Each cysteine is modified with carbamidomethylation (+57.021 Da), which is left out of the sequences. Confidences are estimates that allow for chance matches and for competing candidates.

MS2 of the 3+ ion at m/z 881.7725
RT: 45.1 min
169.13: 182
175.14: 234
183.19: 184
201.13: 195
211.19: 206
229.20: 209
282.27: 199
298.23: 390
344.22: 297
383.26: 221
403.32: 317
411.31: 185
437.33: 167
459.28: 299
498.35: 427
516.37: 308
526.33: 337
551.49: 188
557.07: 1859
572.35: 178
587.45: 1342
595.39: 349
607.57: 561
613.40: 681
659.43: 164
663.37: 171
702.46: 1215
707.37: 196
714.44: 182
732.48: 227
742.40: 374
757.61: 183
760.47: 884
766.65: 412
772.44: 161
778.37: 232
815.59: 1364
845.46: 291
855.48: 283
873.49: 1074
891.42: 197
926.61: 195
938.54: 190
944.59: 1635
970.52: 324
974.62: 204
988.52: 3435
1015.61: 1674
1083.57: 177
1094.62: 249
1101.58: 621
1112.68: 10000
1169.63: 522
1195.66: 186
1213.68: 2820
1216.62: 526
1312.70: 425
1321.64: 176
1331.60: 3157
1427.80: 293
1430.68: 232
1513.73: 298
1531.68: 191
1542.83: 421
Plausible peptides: {"PLATDDFLDIDDVTPAELDALLDR": "99%"}
Modifications: none | Intensity explained: 85% | Bonds covered: 20 of 23 | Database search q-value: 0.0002 | Residues whose order the peaks leave open: P1-L2, L22-D23
Ion assignments: {"175.14": "y1", "211.19": "b2", "282.27": "b3", "383.26": "b4", "403.32": "y3", "516.37": "y4", "557.07": "y10^2", "587.45": "y5", "595.39": "b6-H2O", "607.57": "y11^2", "613.40": "b6", "702.46": "y6", "732.48": "a7", "742.40": "b7-H2O", "760.47": "b7", "766.65": "b14^2", "815.59": "y7", "845.46": "a8", "855.48": "b8-H2O", "873.49": "b8", "944.59": "y8", "970.52": "b9-H2O", "988.52": "b9", "1015.61": "y9", "1094.62": "y10-H2O", "1101.58": "b10", "1112.68": "y10", "1213.68": "y11", "1216.62": "b11", "1312.70": "y12", "1331.60": "b12", "1427.80": "y13", "1430.68": "b13", "1513.73": "b14-H2O", "1542.83": "y14"}

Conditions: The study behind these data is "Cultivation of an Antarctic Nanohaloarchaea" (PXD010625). Sample details: run type: fraction series; organism: Candidatus Nanohaloarchaeum antarcticus with Halorubrum lacusprofundi (enrichment co-culture); material: cells (whole cell protein extract); extract: SDS-PAGE gel slice, in-gel trypsin digest; fraction: gel slice below 52 kDa. Protease used: trypsin. The instrument was Orbitrap Fusion Lumos. Fragment m/z values are accurate only to about 0.5.